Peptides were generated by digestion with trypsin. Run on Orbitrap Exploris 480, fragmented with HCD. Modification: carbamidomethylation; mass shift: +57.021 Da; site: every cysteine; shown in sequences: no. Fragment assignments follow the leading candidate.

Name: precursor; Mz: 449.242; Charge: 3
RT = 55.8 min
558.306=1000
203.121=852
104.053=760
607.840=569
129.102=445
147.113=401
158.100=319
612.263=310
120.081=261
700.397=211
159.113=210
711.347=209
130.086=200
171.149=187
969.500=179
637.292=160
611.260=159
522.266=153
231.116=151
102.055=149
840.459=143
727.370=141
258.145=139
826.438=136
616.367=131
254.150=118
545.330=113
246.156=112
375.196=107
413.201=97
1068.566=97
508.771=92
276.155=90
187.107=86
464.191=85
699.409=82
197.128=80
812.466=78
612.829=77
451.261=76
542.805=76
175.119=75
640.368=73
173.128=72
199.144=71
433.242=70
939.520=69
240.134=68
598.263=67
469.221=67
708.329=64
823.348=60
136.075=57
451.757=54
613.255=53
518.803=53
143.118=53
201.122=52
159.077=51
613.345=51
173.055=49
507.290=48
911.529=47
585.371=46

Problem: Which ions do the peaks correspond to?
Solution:
147.113 → y1
276.155 → y2
451.261 → y7^2
508.771 → y8^2
558.306 → y9^2
607.840 → y10^2
231.116 → b2
129.102 → y1-H2O
130.086 → y1-NH3
258.145 → y2-H2O
203.121 → a2
171.149 → int VV-CO
199.144 → int VV
102.055 → E immonium
104.053 → M immonium

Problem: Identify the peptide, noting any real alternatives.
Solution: MVVDRLENLEK - near certain, 99%
Probably co-isolated: KVPSLDADFEAR (3+, m/z 449.90): y1 175.119, y2 246.156, y3 375.196, y4 522.266, y5 637.292, b6 640.368, y6 708.329